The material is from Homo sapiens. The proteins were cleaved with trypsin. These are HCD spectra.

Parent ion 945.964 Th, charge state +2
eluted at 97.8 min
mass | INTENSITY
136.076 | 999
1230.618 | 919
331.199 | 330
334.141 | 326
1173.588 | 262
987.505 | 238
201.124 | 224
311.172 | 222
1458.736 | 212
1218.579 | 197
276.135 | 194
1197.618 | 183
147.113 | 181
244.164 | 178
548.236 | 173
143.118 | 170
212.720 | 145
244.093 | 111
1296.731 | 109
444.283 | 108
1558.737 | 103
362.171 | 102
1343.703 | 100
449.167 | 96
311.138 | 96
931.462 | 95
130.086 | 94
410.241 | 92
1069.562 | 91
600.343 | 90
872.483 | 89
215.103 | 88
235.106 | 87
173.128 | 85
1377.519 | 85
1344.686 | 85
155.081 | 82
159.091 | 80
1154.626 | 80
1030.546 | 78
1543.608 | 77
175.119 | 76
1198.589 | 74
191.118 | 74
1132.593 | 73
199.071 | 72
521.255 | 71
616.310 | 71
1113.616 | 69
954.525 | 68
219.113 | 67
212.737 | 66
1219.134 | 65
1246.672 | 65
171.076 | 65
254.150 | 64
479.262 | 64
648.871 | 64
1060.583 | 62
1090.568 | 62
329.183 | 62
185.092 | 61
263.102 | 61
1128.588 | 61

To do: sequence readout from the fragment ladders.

Precursor m/z = 945.964, charge = 2+, neutral mass = 1889.913 Da.

y series, reading in from the C-terminus, initial value water plus a proton (19.018):
y1 147.113: +128.095 = K
y2 244.164: +97.051 = P
y3 331.199: +87.035 = S
y4 444.283: +113.084 = L/I
y 872.483: +428.200 = a gap that this step does not resolve
y 987.505: +115.022 = perhaps D
y 1173.588: +186.083 = W
y 1230.618: +57.030 = G
y 1343.703: +113.085 = L/I
y 1458.736: +115.033 = D
What is left from the last y ion to MH+: 432.18 = a gap that this step does not resolve

b series, read from the N-terminus, starting from a proton (1.007):
b2 215.103: +214.096 = possibly D + V
b3 362.171: +147.068 = F
b 548.236: +186.065 = possibly W, or A + D, or E + G

Between the cleavages of b 362.171 and y 1458.736, by the precursor mass: 71.02 = A

These steps get as far as (214.096 Da)FADLGW(115.022 Da)(428.200 Da)LSPK, leaving the gaps open. L = Leu or Ile.

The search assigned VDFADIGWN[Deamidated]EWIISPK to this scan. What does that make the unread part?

- VD: calculated 214.095, observed 214.096
- N[Deamidated]: calculated 115.027, observed 115.022
- EWI: calculated 428.206, observed 428.200
The whole peptide comes to 1889.920 Da, against 1889.913 measured.

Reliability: 99%
What each peak is:
ion	m/z
y1-NH3	130.086
y1	147.113
imm W	159.091
b2	215.103
y2	244.164
y3	331.199
int DFA	334.141
b3	362.171
y4	444.283
int DFAD	449.167
b5	548.236
y7	872.483
y8	987.505
y9	1173.588
y10	1230.618
y11	1343.703
y12	1458.736